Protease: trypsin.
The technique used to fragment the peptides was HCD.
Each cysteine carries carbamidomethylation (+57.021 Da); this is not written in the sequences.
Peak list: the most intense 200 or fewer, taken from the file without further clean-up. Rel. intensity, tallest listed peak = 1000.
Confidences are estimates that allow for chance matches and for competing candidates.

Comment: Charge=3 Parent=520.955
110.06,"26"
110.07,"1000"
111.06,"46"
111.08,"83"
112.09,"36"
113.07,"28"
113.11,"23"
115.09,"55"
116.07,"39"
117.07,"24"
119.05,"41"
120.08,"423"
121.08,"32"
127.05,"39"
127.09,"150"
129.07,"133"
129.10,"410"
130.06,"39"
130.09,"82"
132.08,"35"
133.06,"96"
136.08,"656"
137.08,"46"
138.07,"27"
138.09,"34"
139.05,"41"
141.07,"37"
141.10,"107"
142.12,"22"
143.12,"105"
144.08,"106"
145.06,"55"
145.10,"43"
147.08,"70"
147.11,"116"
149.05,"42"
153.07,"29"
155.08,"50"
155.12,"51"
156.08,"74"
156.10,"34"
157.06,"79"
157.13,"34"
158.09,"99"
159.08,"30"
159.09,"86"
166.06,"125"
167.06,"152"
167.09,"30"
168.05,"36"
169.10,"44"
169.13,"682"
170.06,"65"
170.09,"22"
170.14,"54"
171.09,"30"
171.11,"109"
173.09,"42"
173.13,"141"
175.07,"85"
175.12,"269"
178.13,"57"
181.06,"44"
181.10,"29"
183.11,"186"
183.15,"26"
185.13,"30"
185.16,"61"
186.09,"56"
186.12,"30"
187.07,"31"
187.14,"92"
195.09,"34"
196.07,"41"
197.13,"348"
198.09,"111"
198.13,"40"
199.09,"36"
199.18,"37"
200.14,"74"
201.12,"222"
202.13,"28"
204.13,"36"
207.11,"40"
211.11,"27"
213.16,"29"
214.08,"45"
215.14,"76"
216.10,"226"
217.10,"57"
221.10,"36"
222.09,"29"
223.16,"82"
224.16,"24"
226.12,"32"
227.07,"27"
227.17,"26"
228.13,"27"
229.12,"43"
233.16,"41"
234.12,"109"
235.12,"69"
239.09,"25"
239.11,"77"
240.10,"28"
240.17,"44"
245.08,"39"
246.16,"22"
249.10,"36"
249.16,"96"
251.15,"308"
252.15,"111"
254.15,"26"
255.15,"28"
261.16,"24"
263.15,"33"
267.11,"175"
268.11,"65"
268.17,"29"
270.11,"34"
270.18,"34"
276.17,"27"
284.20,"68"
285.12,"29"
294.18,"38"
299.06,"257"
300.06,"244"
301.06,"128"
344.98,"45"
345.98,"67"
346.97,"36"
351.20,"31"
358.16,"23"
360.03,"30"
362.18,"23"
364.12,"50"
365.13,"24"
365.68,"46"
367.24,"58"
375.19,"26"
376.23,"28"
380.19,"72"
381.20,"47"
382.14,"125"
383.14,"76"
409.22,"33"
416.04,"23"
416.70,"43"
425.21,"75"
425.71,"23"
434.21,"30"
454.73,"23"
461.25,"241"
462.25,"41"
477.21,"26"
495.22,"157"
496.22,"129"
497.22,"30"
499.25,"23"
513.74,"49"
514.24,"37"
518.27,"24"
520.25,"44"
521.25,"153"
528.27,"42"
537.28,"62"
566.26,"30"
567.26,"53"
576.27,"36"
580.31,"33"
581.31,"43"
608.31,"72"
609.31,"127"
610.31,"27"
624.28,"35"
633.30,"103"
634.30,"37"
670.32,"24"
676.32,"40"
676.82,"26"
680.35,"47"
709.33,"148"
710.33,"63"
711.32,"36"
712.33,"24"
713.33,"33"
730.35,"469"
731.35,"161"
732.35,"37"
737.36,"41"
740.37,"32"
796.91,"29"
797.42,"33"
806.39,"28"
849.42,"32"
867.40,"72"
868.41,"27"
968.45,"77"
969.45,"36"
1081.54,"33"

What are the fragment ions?
y1 175.12
y5 461.25
y6 576.27
y7 633.30
y8 730.35
y8(2+) 365.68
y9 867.40
y9(2+) 434.21
y10 968.45
y11 1081.54
b2 197.13
b4 367.24
y1-NH3 158.09
y8-H2O 712.33
y8-NH3 713.33
y9-H2O(2+) 425.21
a2 169.13
int(PGD) 270.11
int(VIG) 270.18
int(IGI) 284.20
Imm-H 110.07
Imm-R-NH3 112.09
Imm-H iso1 111.08
a2 iso1 170.14
b2 iso1 198.13
y9-H2O(2+) iso1 425.71
y5 iso1 462.25
y7 iso1 634.30
y8 iso1 731.35
y8 iso2 732.35
y9 iso1 868.41
y10 iso1 969.45

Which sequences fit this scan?
PVIGILTHPGDGATGR [firm, 99%]

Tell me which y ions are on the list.
y1, y5, y6, y7, y8, y9, y10 and y11.

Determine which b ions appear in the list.
b2 and b4.

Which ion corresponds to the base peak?
The signal at m/z 110.07 corresponds to Imm-H, namely the immonium ion of histidine.